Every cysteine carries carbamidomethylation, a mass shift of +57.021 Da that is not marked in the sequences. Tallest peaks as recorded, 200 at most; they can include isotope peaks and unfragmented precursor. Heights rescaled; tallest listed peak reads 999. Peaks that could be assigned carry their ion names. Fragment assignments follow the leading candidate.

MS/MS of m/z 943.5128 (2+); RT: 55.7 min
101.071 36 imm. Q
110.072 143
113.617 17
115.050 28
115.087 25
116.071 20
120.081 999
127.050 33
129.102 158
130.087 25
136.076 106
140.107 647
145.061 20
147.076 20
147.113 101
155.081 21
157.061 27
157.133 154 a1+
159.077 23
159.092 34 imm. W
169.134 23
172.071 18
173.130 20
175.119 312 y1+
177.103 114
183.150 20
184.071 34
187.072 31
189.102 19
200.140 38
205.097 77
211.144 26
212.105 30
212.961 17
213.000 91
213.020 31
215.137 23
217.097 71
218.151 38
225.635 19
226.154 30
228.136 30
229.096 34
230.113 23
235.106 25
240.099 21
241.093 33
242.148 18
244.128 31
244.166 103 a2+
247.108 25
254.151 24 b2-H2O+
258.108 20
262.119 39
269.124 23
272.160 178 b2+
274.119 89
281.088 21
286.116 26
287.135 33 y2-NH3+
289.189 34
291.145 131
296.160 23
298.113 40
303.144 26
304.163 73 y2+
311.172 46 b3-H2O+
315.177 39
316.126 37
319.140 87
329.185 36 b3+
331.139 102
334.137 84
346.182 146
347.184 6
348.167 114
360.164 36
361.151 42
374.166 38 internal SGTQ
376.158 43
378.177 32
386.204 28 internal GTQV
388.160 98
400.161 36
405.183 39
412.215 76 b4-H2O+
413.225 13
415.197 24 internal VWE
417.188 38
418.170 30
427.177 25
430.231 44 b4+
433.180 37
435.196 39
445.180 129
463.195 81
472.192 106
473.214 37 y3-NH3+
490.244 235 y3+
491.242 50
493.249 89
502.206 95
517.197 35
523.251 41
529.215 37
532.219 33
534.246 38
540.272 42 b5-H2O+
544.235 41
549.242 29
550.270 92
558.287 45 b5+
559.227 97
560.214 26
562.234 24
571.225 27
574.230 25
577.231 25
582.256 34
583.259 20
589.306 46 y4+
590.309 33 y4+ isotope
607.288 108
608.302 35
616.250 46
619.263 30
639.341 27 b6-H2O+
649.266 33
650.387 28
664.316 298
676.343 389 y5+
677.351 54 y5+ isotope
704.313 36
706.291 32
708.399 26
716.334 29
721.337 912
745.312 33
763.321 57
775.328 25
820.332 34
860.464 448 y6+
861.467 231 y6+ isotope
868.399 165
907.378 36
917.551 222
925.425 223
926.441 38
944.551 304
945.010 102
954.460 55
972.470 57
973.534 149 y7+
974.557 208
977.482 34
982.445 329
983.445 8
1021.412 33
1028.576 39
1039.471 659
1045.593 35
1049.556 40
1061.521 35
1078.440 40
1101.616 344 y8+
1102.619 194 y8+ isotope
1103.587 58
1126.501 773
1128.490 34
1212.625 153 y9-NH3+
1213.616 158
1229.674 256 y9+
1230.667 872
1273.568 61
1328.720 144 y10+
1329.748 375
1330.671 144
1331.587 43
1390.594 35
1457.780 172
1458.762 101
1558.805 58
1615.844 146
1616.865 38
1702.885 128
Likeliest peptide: K[Propionyl]SGTQVQQIK[Propionyl]SVWER
How sure: very likely, 85%
PTMs: propionylation on K1 and propionylation on K10
Formula: C83H136N24O26
Explained intensity: 23%
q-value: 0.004
From protein: Pumilio homology domain family member 6 (PUF6, Q04373)
Location: 119-133
Neutral mass: 1885.011 Da
Stretches of unproven order: K1-S2

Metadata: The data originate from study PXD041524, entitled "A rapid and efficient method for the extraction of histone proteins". Biological source: Saccharomyces cerevisiae. Histones extracted with acidified ethanol and processed by filter-aided sample preparation; peptides separated on home-made C18 column, 56-min acetonitrile gradient, Easy nLC-1000 with Q Exactive HF, data-dependent top-15 HCD. The peptides come from proteins digested with trypsin. Tandem mass spectra were obtained on Q Exactive HF.